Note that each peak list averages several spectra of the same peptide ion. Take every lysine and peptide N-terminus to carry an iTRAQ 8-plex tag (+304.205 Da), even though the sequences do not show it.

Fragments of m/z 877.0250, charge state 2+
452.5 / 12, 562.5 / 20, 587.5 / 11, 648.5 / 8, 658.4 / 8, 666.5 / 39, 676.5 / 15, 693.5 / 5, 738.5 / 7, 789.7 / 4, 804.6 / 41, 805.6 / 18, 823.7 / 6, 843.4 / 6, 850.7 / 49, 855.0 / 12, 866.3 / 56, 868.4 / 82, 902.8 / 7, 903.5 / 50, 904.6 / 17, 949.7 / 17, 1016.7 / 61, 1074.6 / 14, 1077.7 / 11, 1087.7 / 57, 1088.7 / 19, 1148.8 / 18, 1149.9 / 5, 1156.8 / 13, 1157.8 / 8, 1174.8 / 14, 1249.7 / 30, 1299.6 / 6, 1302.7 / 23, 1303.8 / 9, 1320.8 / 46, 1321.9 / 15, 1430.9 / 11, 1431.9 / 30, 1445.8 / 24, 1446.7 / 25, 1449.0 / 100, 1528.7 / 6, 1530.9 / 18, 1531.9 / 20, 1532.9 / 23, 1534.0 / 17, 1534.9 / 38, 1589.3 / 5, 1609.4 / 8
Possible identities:
- QATAQVLASQK 99%
PTMs: only the fixed ones | Chemical formula: C62[13C]14H133N21[15N]2O23 | Calculated mass: 1752.0355 Da | Explained intensity: 57% | Backbone bonds with an ion: 10 of 10 | From protein: Membrane-associated protein VIPP1, chloroplastic (VIPP1, O80796) | Protein positions: 116-126 | Protein's organism: Arabidopsis thaliana | Order not shown by the fragments: none
Labelled peaks: b3-H2O 587.5, b4-H2O 658.4, y3 666.5, b4 676.5, b5 804.6, b5 iso1 805.6, y5 850.7, prec-H2O++ 868.4, b6 903.5, b6 iso1 904.6, y6 949.7, b7 1016.7, y7 1077.7, b8 1087.7, b8 iso1 1088.7, y8 1148.8, y8 iso1 1149.9, b9-H2O 1156.8, b9 1174.8, y9 1249.7, b10 1302.7, y10 1320.8, y10 iso1 1321.9

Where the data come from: Biological source: Arabidopsis thaliana. Fragmentation type: CID. Fragments were measured at unit resolution, so match them within 0.5 m/z.